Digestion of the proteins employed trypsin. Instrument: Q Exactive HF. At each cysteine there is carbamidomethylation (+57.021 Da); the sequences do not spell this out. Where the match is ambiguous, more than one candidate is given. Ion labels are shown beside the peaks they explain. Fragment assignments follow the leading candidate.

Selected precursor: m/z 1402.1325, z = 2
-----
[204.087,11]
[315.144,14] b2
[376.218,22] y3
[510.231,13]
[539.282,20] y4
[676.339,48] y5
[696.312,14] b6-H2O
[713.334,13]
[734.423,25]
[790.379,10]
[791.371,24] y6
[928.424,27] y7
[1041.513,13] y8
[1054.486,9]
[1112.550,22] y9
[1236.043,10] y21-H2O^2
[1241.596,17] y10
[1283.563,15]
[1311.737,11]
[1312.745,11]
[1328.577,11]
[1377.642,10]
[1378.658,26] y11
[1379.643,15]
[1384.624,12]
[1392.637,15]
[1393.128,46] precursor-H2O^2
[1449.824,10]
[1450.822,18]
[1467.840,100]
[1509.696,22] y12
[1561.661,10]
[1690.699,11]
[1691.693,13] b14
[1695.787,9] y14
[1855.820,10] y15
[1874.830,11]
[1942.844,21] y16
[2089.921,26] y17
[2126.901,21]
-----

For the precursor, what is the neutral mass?
2802.250 Da, obtained as 2 × (m/z − 1.00728).

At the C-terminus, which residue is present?
The residue is lysine (K).

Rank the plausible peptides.
WQEGNVFSCSVMHEALHN[+0.9840]HYTQK, probable, 90%